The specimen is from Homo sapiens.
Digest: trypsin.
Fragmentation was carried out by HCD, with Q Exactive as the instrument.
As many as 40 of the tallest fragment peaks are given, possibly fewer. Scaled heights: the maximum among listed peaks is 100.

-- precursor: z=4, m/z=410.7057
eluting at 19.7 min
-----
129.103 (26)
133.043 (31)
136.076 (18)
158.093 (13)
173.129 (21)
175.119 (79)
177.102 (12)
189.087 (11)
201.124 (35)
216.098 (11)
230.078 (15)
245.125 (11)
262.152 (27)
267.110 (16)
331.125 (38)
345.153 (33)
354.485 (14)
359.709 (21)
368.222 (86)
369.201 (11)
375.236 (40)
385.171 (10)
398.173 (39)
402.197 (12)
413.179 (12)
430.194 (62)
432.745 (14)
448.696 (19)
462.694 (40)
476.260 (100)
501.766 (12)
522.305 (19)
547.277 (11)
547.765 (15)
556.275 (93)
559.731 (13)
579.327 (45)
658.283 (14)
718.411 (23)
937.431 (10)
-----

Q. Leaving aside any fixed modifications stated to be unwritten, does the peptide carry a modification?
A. Yes. Modification entry: carbamidomethylation on C6.

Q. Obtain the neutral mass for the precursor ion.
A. 1638.794 Da [(m/z − 1.00728) × 4].

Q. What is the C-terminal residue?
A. R = arginine.

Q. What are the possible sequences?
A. VTNDVC[Carbamidomethyl]SEPLRGHR (99%)

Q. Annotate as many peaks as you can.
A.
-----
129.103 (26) unknown
133.043 (31) Imm-C(cam)
136.076 (18) unknown
158.093 (13) y1-NH3
173.129 (21) a2
175.119 (79) y1
177.102 (12) unknown
189.087 (11) unknown
201.124 (35) b2
216.098 (11) internal-TN
230.078 (15) internal-ND
245.125 (11) unknown
262.152 (27) unknown
267.110 (16) unknown
331.125 (38) internal-TND
345.153 (33) unknown
354.485 (14) unknown
359.709 (21) y6-NH3++
368.222 (86) y6++
369.201 (11) y3
375.236 (40) unknown
385.171 (10) unknown
398.173 (39) unknown
402.197 (12) a4
413.179 (12) unknown
430.194 (62) b4
432.745 (14) y7++
448.696 (19) unknown
462.694 (40) unknown
476.260 (100) y8++
501.766 (12) unknown
522.305 (19) unknown
547.277 (11) unknown
547.765 (15) y9-NH3++
556.275 (93) y9++
559.731 (13) unknown
579.327 (45) unknown
658.283 (14) unknown
718.411 (23) y6-NH3
937.431 (10) unknown
-----

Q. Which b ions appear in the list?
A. b2 and b4.

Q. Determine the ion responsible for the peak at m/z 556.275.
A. The peak at m/z 556.275 is y9++: the last 9 residues (CSEPLRGHR), charge 2+.